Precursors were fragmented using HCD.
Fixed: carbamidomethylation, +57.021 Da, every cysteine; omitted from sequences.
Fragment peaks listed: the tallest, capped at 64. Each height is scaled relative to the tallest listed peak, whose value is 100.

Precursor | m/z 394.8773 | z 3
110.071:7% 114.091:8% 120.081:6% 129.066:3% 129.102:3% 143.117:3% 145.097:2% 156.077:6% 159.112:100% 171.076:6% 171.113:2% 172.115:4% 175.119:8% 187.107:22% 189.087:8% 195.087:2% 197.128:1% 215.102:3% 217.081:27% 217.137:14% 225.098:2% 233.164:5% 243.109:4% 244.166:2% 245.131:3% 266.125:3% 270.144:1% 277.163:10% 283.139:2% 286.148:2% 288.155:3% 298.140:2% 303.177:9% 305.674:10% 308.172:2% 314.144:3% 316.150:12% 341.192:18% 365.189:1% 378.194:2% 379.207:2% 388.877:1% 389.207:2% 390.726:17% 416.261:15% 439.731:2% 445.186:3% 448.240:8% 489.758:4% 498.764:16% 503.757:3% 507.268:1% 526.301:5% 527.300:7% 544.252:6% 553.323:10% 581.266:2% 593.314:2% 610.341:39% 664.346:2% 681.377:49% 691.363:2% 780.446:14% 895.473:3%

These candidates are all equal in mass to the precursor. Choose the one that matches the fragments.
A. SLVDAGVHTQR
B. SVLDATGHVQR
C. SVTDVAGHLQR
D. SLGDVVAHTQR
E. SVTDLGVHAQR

Choice C, SVTDVAGHLQR. The matched b and y ions number 2 for A, 4 for B, 16 for C, 2 for D and 11 for E.

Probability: 0.99
Assigned peaks: 159.112 is a2, 681.377 is y6, 610.341 is y5, 217.081 is internal TD, 187.107 is b2, 341.192 is y6++, 390.726 is y7++, 498.764 is y9++, 416.261 is y3, 780.446 is y7, 316.150 is internal VTD, 553.323 is y4, 305.674 is y5++, 277.163 is y4++, 303.177 is y2, 175.119 is y1, 189.087 is internal TD-CO, 448.240 is y8++, 110.071 is immonium H, 489.758 is y9-H2O++, 895.473 is y8, 215.102 is internal DV, 129.066 is internal AG, 288.155 is b3, 143.117 is internal VA-CO, 266.125 is internal AGH, 593.314 is y5-NH3, 195.087 is internal GH, 664.346 is y6-NH3, 389.207 is precursor-NH3+++, 379.207 is internal HLQ, 308.172 is internal GHL, 286.148 is y2-NH3, 298.140 is internal VTD-H2O, 171.113 is internal VA, 439.731 is y8-NH3++, 388.877 is precursor-H2O+++, 365.189 is internal VAGH, 270.144 is b3-H2O